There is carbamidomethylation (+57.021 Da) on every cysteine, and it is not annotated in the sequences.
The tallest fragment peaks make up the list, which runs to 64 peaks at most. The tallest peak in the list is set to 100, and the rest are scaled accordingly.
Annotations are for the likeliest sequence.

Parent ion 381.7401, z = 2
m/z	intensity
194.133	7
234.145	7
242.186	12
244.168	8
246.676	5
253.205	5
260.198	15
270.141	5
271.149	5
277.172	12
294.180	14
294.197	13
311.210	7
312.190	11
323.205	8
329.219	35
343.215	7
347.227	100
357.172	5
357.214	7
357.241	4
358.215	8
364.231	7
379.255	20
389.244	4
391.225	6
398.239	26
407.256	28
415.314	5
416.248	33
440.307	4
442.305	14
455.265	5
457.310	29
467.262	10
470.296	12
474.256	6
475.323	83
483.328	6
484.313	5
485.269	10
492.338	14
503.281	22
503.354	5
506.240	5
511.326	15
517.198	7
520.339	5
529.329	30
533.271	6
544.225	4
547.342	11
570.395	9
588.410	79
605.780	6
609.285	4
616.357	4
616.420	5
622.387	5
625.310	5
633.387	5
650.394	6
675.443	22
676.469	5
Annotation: {"242.186": "y2-H2O", "260.198": "y2", "270.141": "b3-H2O", "329.219": "y3-H2O", "347.227": "y3", "398.239": "b4-H2O", "416.248": "b4", "442.305": "int(LKSL)", "457.310": "y4-H2O", "475.323": "y4", "485.269": "b5-H2O", "503.281": "b5", "570.395": "y5-H2O", "588.410": "y5", "616.357": "b6", "675.443": "y6"}
Assignment: SSLKSLK (0.99)
Explained intensity: 56% | Bonds covered: 6 of 6 | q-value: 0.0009 | Observed mass: 761.466 Da | Order not shown by the fragments: none

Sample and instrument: Organism of origin: Caulobacter vibrioides NA1000. The sample: strain: NA1000; material: whole cells. Protease: trypsin. Instrument | timsTOF Pro.